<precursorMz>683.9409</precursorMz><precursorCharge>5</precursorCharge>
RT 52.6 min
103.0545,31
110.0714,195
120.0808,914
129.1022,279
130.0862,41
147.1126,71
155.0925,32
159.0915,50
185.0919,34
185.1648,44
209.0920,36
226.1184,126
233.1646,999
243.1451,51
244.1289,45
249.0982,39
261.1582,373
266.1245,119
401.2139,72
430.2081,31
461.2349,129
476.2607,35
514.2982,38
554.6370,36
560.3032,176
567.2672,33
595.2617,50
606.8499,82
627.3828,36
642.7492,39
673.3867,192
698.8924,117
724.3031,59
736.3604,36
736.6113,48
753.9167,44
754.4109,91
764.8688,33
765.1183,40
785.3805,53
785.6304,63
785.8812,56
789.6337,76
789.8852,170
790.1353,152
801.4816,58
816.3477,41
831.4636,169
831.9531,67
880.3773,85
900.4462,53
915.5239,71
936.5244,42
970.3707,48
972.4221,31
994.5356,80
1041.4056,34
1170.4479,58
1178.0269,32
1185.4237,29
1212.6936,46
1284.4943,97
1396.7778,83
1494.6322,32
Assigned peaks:
y1 +K 147.1126
y4 +AEN 461.2349
y5 +V 560.3032
y6 +L 673.3867
y7 +K 801.4816
y8 +N 915.5239
y11 +PSL 1212.6936
y11++ 606.8499
y13 +PS 1396.7778
y13++ 698.8924
y15+++ +HQ 554.6370
y17++ +PL 936.5244
b2 +FI 261.1582
y1-H2O 129.1022
y1-NH3 130.0862
y2-H2O 243.1451
y2-NH3 244.1289
y14-H2O++ 753.9167
y14-NH3++ 754.4109
a2 233.1646
internal PS 185.0919
internal QP 226.1184
internal HQ 266.1245
internal PLHQ 476.2607
H immonium 110.0714
F immonium 120.0808
W immonium 159.0915
Sequence: FIVDGWHEMDAENPLHQPSPSLNKLVAENK
Match probability: 0.90
Explained intensity: 68%
From protein: Hydroxyacyl-coenzyme A dehydrogenase, mitochondrial (HADH, Q16836)
Location: 272-301
Species: Homo sapiens
Observed mass: 3414.668 Da
Probable second peptide in the scan: DTGTYGFLLPER (2+, m/z 684.84): y3 401.2139, y4 514.2982, y5 627.3828, y8 994.5356

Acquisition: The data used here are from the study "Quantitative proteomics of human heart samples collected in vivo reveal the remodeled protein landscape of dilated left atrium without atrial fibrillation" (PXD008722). The biological material was derived from Homo sapiens. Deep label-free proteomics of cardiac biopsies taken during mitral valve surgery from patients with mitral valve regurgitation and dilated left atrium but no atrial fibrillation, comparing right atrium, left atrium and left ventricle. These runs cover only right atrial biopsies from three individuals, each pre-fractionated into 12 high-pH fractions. Experimental condition: material: right atrium biopsy; clinical group: mitral valve regurgitation; fraction: 4. Protease used: trypsin. The spectra come from Q Exactive, and fragmentation was by HCD.